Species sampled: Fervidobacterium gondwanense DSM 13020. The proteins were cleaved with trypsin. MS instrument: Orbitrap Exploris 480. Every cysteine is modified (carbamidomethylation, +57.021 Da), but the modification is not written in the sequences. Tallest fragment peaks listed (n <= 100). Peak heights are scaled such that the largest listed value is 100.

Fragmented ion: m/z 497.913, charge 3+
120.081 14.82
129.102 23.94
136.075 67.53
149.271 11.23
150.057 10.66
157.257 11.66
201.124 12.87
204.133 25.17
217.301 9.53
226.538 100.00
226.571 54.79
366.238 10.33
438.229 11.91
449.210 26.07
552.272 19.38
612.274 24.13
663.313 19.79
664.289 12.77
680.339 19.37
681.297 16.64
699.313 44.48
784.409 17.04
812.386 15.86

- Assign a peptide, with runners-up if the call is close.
  RYEYSLQNYAGK
Probability: 99%
Alternative assignments: none found

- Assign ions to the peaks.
  - y1-H2O, 129.102
- immonium Y, 136.075
- int SL, 201.124
- y2, 204.133
- y4, 438.229
- b3, 449.210
- y5, 552.272
- b4, 612.274
- y6-NH3, 663.313
- b11-H2O 2+, 664.289
- y6, 680.339
- b5-H2O, 681.297
- b5, 699.313
- b6, 812.386

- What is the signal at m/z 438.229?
  The m/z 438.229 peak is y4, meaning the last 4 residues (YAGK), charge 1+.

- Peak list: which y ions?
  y2, y4, y5 and y6.

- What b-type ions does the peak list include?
  b3, b4, b5 and b6.